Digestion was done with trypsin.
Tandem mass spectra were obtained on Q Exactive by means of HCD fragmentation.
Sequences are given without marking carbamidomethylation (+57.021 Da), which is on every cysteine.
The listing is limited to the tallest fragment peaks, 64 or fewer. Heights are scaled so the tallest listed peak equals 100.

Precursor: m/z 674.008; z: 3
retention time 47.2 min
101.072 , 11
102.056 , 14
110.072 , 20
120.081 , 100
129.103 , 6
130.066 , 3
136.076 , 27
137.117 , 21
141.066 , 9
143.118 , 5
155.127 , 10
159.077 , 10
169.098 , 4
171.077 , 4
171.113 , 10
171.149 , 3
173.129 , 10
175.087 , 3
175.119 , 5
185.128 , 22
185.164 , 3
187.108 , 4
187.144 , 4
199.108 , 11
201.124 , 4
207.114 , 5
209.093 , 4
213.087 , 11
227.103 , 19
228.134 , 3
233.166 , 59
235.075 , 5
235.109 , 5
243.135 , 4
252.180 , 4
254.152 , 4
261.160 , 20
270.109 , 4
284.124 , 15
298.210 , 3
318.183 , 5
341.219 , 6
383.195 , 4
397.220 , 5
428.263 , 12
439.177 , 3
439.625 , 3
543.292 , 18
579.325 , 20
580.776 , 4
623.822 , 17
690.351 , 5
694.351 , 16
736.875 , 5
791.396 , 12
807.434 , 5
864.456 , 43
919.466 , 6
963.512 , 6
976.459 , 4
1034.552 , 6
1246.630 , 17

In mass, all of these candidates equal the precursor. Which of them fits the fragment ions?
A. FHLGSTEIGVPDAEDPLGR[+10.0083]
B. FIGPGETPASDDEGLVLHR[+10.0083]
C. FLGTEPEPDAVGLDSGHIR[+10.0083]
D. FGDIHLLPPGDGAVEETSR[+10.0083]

Candidate C, FLGTEPEPDAVGLDSGHIR[+10.0083].

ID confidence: 99%
Peaks accounted for:
| m/z | ion |
|---|---|
| 185.128 | y1 |
| 298.210 | y2 |
| 579.325 | y5 |
| 694.351 | y6 |
| 807.434 | y7 |
| 864.456 | y8 |
| 963.512 | y9 |
| 1034.552 | y10 |
| 1246.630 | y12 |
| 623.822 | y12^2 |
| 736.875 | y14^2 |
| 261.160 | b2 |
| 318.183 | b3 |
| 233.166 | a2 |
| 141.066 | int. GT-H2O |
| 143.118 | int. LG-CO |
| 159.077 | int. GT |
| 171.113 | int. LG |
| 199.108 | int. EP-CO |
| 209.093 | int. EP-H2O |
| 213.087 | int. PD |
| 227.103 | int. EP |
| 228.134 | int. AVG |
| 284.124 | int. PDA |
| 341.219 | int. AVGL |
| 383.195 | int. PDAV |
| 102.056 | immonium E |
| 110.072 | immonium H |
| 120.081 | immonium F |